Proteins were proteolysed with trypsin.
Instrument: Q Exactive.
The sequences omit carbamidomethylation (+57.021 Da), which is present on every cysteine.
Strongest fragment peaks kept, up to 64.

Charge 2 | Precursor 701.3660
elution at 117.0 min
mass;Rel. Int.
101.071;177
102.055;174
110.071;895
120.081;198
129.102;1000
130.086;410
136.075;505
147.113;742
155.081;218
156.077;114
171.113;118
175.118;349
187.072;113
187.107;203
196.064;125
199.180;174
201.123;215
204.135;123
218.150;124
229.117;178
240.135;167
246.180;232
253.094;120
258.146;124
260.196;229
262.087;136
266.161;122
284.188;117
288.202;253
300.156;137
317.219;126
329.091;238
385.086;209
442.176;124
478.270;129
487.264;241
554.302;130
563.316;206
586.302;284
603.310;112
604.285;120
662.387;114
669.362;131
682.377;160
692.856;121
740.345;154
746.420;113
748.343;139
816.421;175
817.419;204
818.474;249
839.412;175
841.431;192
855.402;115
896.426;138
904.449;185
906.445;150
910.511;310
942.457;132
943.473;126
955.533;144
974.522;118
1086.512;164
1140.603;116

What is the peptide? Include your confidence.
LDAM[+15.9949]HGVVGPYVK
Probability correct: 99%

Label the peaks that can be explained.
H immonium = 110.071 | y1-H2O = 129.102 | y1-NH3 = 130.086 | Y immonium = 136.075 | y1 = 147.113 | a2 = 201.123 | b2 = 229.117 | y2 = 246.180 | b3 = 300.156 | y9++ = 478.270 | y5 = 563.316 | y6 = 662.387 | precursor-CH4SO++ = 669.362 | y8 = 818.474 | b8 = 839.412 | b9 = 896.426 | y9 = 955.533

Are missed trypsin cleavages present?
Zero missed sites.

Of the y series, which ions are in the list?
y1, y2, y5, y6, y8 and y9.

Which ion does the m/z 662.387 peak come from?
The annotation at m/z 662.387 is y6, which stands for the last 6 residues (VGPYVK), charge 1+.